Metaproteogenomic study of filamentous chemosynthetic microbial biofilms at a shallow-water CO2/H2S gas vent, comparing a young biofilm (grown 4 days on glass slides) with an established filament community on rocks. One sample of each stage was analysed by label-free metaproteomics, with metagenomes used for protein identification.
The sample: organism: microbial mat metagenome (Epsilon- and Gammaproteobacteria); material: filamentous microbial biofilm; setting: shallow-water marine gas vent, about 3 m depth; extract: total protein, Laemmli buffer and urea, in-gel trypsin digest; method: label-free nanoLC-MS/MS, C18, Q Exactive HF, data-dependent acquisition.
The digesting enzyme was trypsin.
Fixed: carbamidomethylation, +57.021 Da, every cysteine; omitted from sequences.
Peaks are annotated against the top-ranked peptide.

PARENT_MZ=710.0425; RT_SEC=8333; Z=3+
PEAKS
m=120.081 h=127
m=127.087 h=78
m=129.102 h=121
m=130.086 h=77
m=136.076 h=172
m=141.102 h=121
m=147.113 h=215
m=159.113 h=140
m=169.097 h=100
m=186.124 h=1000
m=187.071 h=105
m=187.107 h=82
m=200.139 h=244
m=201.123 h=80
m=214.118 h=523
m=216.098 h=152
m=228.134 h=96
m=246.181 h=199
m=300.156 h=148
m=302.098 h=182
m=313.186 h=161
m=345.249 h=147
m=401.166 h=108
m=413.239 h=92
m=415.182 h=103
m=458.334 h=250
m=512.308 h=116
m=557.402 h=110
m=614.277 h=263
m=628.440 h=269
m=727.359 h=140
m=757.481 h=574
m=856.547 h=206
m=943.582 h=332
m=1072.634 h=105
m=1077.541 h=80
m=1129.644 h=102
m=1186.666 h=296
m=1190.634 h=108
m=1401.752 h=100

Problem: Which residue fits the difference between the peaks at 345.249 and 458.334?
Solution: The spacing of 113.085 matches leucine or isoleucine (L/I), whose residue mass is 113.084.

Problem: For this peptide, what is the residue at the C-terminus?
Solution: K, that is, lysine.

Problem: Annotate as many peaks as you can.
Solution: 147.113 -> y1, 246.181 -> y2, 345.249 -> y3, 458.334 -> y4, 557.402 -> y5, 628.440 -> y6, 856.547 -> y8, 943.582 -> y9, 1129.644 -> y11, 1186.666 -> y12, 1401.752 -> y14, 214.118 -> b2, 313.186 -> b3, 614.277 -> b6, 727.359 -> b7, 129.102 -> y1-H2O, 130.086 -> y1-NH3, 186.124 -> a2, 187.071 -> int. DA, 201.123 -> int. LS, 216.098 -> int. SQ, 300.156 -> int. DAL, 302.098 -> int. DDA, 401.166 -> int. VDDA, 415.182 -> int. DDAL

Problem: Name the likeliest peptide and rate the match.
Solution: NVVDDALSQGGESIDAVLVVK [0.99]

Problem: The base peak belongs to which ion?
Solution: m/z 186.124: a2, the first 2 residues (NV), charge 1+, minus CO.

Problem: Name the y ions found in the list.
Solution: y1, y2, y3, y4, y5, y6, y8, y9, y11, y12 and y14.

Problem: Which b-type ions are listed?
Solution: b2, b3, b6 and b7.

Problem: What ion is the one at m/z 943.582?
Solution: The annotation at m/z 943.582 is y9, which stands for the last 9 residues (SIDAVLVVK), charge 1+.